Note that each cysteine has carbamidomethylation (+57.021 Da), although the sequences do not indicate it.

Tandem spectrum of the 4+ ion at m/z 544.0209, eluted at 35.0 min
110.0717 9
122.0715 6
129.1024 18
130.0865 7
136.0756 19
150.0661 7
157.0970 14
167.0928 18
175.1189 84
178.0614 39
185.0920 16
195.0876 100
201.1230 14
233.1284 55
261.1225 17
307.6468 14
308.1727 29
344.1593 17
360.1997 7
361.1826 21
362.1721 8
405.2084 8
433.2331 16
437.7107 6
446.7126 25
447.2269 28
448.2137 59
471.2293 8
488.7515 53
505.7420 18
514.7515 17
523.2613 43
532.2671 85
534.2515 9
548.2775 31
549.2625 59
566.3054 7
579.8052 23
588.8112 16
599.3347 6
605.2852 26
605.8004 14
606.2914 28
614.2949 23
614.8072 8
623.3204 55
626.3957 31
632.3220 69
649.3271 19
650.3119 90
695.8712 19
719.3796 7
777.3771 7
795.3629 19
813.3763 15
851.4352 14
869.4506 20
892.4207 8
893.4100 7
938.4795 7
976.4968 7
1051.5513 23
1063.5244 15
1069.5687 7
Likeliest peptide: GHLSRPEAQSLSPYTTSAN(deam)R - 99%
Mods: deamidation on N19; Formula: C91H145N29O33; Calculated mass: 2172.0560 Da; Error: -0.7 ppm; Backbone bonds with an ion: 12 of 19; From protein: Metastasis-associated protein MTA2 (MTA2, O94776); Location: 424-443
Peak annotations: imm(H) 110.0717, imm(Y) 136.0756, internal-SP-CO 157.0970, a2 167.0928, y1 175.1189, internal-SP 185.0920, b2 195.0876, internal-LS 201.1230, internal-PY-CO 233.1284, internal-PY 261.1225, b3 308.1727, y3-NH3 344.1593, y3 361.1826, internal-PYT 362.1721, y8-H2O++ 446.7126, y4 448.2137, b9++ 488.7515, b10-H2O++ 523.2613, b10++ 532.2671, y5 549.2625, b11-H2O++ 579.8052, b11++ 588.8112, b12-H2O++ 623.3204, b12++ 632.3220, y6 650.3119, y7-H2O 795.3629, y7 813.3763, y8-H2O 892.4207, y8-NH3 893.4100, b9 976.4968, b10 1063.5244

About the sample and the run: Biological source: Homo sapiens. The protein sample was treated with trypsin for digestion. Fragmentation method: HCD.